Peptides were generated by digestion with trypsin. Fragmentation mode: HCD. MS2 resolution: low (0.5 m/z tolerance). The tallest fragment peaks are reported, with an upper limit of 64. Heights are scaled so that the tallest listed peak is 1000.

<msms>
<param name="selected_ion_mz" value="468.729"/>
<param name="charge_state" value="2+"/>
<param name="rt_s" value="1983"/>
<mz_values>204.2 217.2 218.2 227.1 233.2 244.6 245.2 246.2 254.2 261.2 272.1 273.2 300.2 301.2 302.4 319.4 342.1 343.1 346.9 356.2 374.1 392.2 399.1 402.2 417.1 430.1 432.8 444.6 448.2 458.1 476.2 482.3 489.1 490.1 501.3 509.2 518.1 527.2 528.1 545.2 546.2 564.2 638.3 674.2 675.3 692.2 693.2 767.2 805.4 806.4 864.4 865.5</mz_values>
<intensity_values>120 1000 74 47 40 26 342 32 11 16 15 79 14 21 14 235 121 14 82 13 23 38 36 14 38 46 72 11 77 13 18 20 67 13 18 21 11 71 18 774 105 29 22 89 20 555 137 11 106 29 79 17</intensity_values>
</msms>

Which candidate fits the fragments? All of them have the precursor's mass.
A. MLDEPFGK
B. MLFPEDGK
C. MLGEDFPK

B
A count of matched b and y ions gives 7 for A, 11 for B and 8 for C.

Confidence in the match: 0.99
Assigned peaks: 204.2: y2 | 217.2: a2 | 227.1: b2-H2O | 245.2: b2 | 273.2: y5++ | 301.2: y3-H2O | 319.4: y3 | 346.9: y6++ | 374.1: b3-H2O | 392.2: b3 | 430.1: y4-H2O | 448.2: y4 | 489.1: b4 | 490.1: b4 13C | 527.2: y5-H2O | 528.1: y5-H2O 13C | 545.2: y5 | 546.2: y5 13C | 674.2: y6-H2O | 692.2: y6 | 693.2: y6 13C | 805.4: y7 | 806.4: y7 13C